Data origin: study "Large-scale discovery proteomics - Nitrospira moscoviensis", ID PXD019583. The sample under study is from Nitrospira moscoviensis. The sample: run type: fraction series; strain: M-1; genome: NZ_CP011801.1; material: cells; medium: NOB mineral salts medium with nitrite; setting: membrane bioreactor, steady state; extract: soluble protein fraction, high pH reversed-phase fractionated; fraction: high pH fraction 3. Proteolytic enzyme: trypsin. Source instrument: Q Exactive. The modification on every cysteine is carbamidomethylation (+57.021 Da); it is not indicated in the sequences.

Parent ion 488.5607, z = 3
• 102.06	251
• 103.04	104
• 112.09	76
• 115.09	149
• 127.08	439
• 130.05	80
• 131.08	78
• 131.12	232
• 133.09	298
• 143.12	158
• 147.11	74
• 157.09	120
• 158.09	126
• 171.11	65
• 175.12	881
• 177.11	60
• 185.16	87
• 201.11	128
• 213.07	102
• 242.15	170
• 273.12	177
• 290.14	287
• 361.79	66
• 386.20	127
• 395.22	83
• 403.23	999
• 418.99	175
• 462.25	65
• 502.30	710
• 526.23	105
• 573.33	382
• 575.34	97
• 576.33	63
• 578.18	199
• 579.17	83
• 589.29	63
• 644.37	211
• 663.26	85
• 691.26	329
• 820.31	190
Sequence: LQPEGLEAAVLDR with an iron(III) ion in place of three protons (+52.911 Da); the site is not settled, probable
Source protein: Proteasome subunit alpha (prcA, A0A0K2GH61)
Species: Nitrospira moscoviensis
Neutral mass: 1462.660 Da
Explained peaks:
E immonium 102.06
R-NH3 immonium 112.09
internal GL-CO 143.12
y1-NH3+ 158.09
internal GL 171.11
y1+ 175.12
b2+ 242.15
y2-NH3+ 273.12
y2+ 290.14
y3-NH3+ 386.20
y3+ 403.23
y4+ 502.30
y5+ 573.33
b5+ 578.18
y6+ 644.37
a6+ 663.26
b6+ 691.26
b7+ 820.31